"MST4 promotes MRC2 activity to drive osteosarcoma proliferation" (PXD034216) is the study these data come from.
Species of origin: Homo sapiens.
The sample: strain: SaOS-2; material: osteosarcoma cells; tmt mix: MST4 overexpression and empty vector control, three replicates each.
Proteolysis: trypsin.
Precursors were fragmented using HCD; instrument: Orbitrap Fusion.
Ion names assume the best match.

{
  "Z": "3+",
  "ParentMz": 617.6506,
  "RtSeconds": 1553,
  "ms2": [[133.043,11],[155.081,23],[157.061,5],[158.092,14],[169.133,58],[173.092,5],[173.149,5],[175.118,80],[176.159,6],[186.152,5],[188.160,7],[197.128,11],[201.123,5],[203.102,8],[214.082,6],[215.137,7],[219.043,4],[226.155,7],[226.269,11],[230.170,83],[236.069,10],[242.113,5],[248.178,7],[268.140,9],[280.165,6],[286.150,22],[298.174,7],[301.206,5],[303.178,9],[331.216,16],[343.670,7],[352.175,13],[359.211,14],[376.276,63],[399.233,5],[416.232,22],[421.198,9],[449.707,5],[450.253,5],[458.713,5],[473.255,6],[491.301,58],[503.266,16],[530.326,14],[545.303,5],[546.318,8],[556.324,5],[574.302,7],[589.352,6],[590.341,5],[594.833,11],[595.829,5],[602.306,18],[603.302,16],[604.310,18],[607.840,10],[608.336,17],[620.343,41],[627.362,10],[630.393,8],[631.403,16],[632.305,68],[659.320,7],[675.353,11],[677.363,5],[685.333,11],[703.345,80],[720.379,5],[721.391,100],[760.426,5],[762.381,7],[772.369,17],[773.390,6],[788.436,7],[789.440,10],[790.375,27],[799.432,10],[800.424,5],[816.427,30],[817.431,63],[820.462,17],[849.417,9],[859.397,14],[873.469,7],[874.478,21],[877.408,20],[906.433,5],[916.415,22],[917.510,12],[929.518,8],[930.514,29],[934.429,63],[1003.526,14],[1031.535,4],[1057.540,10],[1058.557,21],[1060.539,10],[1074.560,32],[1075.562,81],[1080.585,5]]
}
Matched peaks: y4 = 721.39; cleaved tag = 230.17; b5 = 703.35; b4 = 632.31; y1 = 376.28; b8 = 934.43; y2 = 491.30; y3 = 620.34; b6 = 790.38; b8-H2O = 916.42; b2 = 416.23; b7 = 877.41; a4 = 604.31; b6-H2O = 772.37; y5 = 820.46; b3 = 503.27; b7-H2O = 859.40; y6 = 917.51; b5-H2O = 685.33; a5 = 675.35; a7 = 849.42; a6 = 762.38; int PVT = 298.17; int PVT-H2O = 280.17; int SGP = 242.11; b1 = 301.21; a8 = 906.43; y6-H2O++ = 450.25
Best hit: [TMT6plex]-ADSEASSGPVTEDK[TMT6plex]
Confidence: high, 99%
PTMs: a TMT 6/10/11-plex tag on the N-terminus and a TMT 6/10/11-plex tag on K14
Chemical formula: C71[13C]8H129N17[15N]2O31
Precursor mass error: -0.6 ppm
Bond coverage: 13 of 13
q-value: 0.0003
Protein: SLIT-ROBO Rho GTPase-activating protein 1 (SRGAP1, Q7Z6B7)
Precursor neutral mass: 1849.930 Da